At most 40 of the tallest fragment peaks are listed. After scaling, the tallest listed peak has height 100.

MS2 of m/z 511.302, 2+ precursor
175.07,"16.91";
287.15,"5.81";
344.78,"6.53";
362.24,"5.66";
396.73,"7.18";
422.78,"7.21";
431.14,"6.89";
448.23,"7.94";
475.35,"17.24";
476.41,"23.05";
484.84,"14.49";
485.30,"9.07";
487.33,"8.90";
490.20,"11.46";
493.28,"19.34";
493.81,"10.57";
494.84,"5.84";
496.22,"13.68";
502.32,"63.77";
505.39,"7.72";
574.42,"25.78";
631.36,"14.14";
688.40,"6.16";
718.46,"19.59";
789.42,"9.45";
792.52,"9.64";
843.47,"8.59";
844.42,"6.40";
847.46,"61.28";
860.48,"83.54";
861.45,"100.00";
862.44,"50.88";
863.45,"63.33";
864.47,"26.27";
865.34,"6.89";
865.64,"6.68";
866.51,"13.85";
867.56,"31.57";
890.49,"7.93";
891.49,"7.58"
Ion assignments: 175.07 is y1 +R; 448.23 is y4 +GSE; 362.24 is b1 +[TMTpro]-G; 475.35 is b2 +L; 574.42 is b3 +V; 631.36 is b4 +G; 718.46 is b5 +S; 847.46 is b6 +E; 287.15 is y2-NH3; 431.14 is y4-NH3; 502.32 is p-H2O++
Top candidate: [TMTpro]-GLVGSER
Posterior probability: 99%
Modifications: a TMTpro tag on the N-terminus | Chemical formula: C37[13C]7H77N11[15N]2O14 | Matched intensity: 30% | Protein's organism: Streptomyces formicae | Order not shown by the fragments: none

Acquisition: The specimen is from Streptomyces formicae. The sample: material: whole-cell biomass; medium: SFM agar; time: 5 days growth. Cleavage enzyme: trypsin. Precursors were fragmented using CID; instrument: Orbitrap Eclipse. Fragments were measured at unit resolution, so match them within 0.5 m/z.